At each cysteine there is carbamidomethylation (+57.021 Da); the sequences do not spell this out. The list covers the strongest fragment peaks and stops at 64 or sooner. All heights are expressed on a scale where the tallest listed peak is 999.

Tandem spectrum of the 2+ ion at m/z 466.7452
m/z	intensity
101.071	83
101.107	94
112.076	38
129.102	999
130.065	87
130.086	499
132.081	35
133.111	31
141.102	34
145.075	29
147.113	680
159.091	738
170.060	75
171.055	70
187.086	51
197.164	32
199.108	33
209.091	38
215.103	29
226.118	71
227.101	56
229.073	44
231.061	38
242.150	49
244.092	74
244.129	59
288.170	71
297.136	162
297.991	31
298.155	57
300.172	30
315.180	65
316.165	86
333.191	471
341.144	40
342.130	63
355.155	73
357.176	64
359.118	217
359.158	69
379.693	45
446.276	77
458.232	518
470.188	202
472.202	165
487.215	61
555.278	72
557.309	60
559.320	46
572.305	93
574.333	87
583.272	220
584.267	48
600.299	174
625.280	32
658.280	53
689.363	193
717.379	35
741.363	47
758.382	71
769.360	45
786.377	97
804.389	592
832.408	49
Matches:
* KDDQLWK, 99%
Modified residues: none | Formula: C42H65N11O13 | Theoretical neutral mass: 931.4763 Da | Error: -0.5 ppm | Intensity explained: 83% | Cleavages seen: 6 of 6 | Measured neutral mass: 931.476 Da | Order not fixed by the main ion series: none
Assigned peaks:
101.071	83	imm. Q
101.107	94	a1
112.076	38	?
129.102	999	y1-H2O
130.065	87	?
130.086	499	y1-NH3
132.081	35	?
133.111	31	?
141.102	34	?
145.075	29	?
147.113	680	y1
159.091	738	imm. W
170.060	75	?
171.055	70	?
187.086	51	?
197.164	32	?
199.108	33	?
209.091	38	?
215.103	29	?
226.118	71	b2-H2O
227.101	56	b2-NH3
229.073	44	?
231.061	38	int DD
242.150	49	int QL
244.092	74	int DQ
244.129	59	b2
288.170	71	?
297.136	162	?
297.991	31	?
298.155	57	?
300.172	30	int LW
315.180	65	y2-H2O
316.165	86	y2-NH3
333.191	471	y2
341.144	40	b3-H2O
342.130	63	b3-NH3
355.155	73	?
357.176	64	int DQL
359.118	217	int DDQ
359.158	69	b3
379.693	45	?
446.276	77	y3
458.232	518	precursor-NH3 2+
470.188	202	b4-NH3
472.202	165	int DDQL
487.215	61	b4
555.278	72	?
557.309	60	y4-NH3
559.320	46	?
572.305	93	a5
574.333	87	y4
583.272	220	b5-NH3
584.267	48	?
600.299	174	b5
625.280	32	?
658.280	53	?
689.363	193	y5
717.379	35	?
741.363	47	?
758.382	71	a6
769.360	45	?
786.377	97	b6
804.389	592	y6
832.408	49	?

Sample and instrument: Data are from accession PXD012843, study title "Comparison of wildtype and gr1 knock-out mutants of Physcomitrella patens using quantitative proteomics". The biological material was derived from Physcomitrium patens. The protein sample was treated with trypsin for digestion. Which instrument and fragmentation? Q Exactive and HCD.